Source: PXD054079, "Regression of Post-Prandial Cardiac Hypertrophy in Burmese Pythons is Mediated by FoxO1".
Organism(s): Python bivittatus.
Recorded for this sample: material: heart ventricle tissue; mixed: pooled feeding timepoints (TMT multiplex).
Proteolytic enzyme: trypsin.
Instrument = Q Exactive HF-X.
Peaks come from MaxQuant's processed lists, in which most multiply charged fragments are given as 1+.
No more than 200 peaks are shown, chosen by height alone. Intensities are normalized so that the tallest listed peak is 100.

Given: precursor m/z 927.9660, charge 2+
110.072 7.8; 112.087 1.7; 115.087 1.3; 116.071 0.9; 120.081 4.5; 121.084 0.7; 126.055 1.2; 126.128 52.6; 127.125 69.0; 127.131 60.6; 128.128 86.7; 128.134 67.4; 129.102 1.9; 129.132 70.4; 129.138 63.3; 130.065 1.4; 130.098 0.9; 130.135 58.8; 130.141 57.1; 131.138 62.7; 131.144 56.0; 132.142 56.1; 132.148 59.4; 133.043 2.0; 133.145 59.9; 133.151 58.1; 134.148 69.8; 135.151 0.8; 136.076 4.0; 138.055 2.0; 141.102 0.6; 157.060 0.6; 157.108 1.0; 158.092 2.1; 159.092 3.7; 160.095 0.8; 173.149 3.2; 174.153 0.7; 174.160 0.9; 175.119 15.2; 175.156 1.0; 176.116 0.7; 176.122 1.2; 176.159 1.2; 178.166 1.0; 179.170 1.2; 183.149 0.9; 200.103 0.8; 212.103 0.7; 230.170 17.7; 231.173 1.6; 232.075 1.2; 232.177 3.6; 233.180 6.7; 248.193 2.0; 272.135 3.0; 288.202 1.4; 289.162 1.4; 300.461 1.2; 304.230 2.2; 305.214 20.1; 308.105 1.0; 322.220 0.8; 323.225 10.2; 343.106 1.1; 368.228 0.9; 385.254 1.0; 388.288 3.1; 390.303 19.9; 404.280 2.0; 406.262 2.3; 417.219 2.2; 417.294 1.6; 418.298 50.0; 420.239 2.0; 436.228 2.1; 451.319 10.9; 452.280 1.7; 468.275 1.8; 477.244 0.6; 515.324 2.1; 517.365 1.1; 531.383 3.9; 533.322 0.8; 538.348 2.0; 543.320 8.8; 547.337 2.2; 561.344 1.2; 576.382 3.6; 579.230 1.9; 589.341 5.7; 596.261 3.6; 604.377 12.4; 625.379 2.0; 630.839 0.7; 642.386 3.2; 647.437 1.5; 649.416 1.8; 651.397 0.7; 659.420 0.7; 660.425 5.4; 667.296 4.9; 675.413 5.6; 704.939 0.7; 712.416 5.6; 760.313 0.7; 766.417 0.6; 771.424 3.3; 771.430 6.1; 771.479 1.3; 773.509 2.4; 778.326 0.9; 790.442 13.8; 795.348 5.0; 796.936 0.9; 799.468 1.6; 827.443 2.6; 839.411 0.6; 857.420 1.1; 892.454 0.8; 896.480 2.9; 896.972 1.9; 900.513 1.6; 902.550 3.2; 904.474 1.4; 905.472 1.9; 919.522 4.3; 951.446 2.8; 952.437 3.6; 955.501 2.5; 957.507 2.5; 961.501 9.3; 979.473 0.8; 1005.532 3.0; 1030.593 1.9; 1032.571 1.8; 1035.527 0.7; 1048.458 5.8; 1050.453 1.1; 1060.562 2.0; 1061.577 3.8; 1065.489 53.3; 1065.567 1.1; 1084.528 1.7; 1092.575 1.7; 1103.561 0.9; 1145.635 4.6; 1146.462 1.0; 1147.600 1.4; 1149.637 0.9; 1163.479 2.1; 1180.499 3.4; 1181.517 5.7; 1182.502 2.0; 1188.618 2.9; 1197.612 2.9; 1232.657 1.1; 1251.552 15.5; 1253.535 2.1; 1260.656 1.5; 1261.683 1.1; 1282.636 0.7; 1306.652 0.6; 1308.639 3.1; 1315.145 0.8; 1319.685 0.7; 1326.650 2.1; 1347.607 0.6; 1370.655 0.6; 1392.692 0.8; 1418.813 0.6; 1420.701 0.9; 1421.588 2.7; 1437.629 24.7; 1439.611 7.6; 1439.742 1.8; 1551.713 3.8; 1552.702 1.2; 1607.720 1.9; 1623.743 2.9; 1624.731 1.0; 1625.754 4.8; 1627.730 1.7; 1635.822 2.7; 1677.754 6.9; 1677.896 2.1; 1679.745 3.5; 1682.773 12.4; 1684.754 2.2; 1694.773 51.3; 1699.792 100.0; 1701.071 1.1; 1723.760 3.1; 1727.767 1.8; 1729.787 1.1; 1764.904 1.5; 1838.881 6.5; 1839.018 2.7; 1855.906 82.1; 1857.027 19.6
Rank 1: [TMTpro]-LWADNGVQAC[Carbamidomethyl]FNR [firm]
PTMs: a TMTpro tag on the N-terminus and carbamidomethylation on C10; Calculated mass: 1853.9167 Da; Error: +0.4 ppm; From protein: Guanine nucleotide-binding protein G(i) subunit alpha-2 (LOC103061739, A0A9F2PN49); Position in protein: 79-91; Organism: Python bivittatus
Fragment ions: 175.12 = y1 +R; 289.16 = y2 +N; 436.23 = y3 +F; 596.26 = y4 +C[Carbamidomethyl]; 667.30 = y5 +A; 795.35 = y6 +Q; 951.45 = y8 +GV; 1065.49 = y9 +N; 1180.50 = y10 +D; 1251.55 = y11 +A; 1437.63 = y12 +W; 418.30 = b1 +[TMTpro]-L; 604.38 = b2 +W; 675.41 = b3 +A; 790.44 = b4 +D; 904.47 = b5 +N; 961.50 = b6 +G; 1060.56 = b7 +V; 1188.62 = b8 +Q; 157.11 = y1-H2O; 158.09 = y1-NH3; 272.14 = y2-NH3; 579.23 = y4-NH3; 778.33 = y6-NH3; 1048.46 = y9-NH3; 1163.48 = y10-NH3; 390.30 = a1; 576.38 = a2; 1032.57 = a7; 112.09 = Imm-R-NH3; 120.08 = Imm-F; 133.04 = Imm-C(cam); 159.09 = Imm-W; 305.21 = cleaved tag; 126.13 = tag reporter; 127.13 = tag reporter; 127.13 = tag reporter; 128.13 = tag reporter; 128.13 = tag reporter; 129.13 = tag reporter; 129.14 = tag reporter; 130.14 = tag reporter; 130.14 = tag reporter; 131.14 = tag reporter; 131.14 = tag reporter; 132.14 = tag reporter; 132.15 = tag reporter; 133.15 = tag reporter; 133.15 = tag reporter; 134.15 = tag reporter; 135.15 = tag reporter; 121.08 = Imm-F iso1; 160.10 = Imm-W iso1; 176.12 = y1 iso1